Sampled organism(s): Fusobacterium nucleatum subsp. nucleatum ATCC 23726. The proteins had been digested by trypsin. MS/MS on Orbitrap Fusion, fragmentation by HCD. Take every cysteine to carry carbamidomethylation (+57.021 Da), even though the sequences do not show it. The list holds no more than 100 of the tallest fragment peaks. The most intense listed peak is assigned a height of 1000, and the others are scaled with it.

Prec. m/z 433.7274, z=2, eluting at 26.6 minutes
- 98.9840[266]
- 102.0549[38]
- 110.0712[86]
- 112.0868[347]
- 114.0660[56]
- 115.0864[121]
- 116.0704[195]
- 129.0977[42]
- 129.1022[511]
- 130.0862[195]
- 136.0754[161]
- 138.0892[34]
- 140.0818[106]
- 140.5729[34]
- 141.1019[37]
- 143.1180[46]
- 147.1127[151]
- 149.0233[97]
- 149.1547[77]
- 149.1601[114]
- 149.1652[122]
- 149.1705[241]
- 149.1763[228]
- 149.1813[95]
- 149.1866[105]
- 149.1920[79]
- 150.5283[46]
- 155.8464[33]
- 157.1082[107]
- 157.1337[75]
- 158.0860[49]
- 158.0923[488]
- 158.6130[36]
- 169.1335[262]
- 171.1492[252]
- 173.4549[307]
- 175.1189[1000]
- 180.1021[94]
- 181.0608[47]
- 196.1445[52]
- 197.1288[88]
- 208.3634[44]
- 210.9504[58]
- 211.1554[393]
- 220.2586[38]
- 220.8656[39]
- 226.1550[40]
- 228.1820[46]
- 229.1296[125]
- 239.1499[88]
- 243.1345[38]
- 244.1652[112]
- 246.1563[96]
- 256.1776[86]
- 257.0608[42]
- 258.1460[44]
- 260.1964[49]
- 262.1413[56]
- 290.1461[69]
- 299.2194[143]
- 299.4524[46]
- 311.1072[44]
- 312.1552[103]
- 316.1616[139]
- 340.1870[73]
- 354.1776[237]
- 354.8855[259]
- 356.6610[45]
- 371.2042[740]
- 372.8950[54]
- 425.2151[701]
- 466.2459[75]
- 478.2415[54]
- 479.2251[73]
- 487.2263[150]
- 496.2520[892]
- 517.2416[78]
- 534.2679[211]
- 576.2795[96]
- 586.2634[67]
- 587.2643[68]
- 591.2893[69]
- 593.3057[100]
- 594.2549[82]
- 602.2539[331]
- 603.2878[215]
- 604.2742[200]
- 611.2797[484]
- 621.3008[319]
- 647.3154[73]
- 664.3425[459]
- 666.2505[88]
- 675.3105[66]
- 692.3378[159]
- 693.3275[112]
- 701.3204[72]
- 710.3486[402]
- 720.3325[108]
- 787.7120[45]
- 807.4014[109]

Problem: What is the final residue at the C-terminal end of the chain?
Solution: Arginine, i.e. R.

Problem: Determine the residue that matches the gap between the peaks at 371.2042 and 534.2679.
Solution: Here the gap is 163.0637, a match for tyrosine (Y) with its residue mass of 163.0633.

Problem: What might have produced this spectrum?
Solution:
- RVDYSAR [0.99]

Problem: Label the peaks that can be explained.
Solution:
112.09 → R-NH3 immonium
136.08 → Y immonium
157.11 → y1-H2O
158.09 → y1-NH3
175.12 → y1
228.18 → a2
229.13 → y2-NH3
239.15 → b2-NH3
246.16 → y2
256.18 → b2
316.16 → y3-NH3
354.18 → b3-NH3
371.20 → b3
425.22 → prec-NH3++
478.24 → y4-H2O
479.23 → y4-NH3
496.25 → y4
517.24 → b4-NH3
534.27 → b4
593.31 → a5
594.25 → y5-NH3
603.29 → b5-H2O
604.27 → b5-NH3
611.28 → y5
621.30 → b5
664.34 → a6
675.31 → b6-NH3
692.34 → b6
693.33 → y6-NH3
710.35 → y6

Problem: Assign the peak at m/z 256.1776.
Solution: At m/z 256.1776 the ion is b2, which denotes the first 2 residues (RV), charge 1+.

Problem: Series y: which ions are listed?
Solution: y1, y2, y4, y5 and y6.

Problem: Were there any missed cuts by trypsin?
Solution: The enzyme failed to cut after R1, giving a count of 1.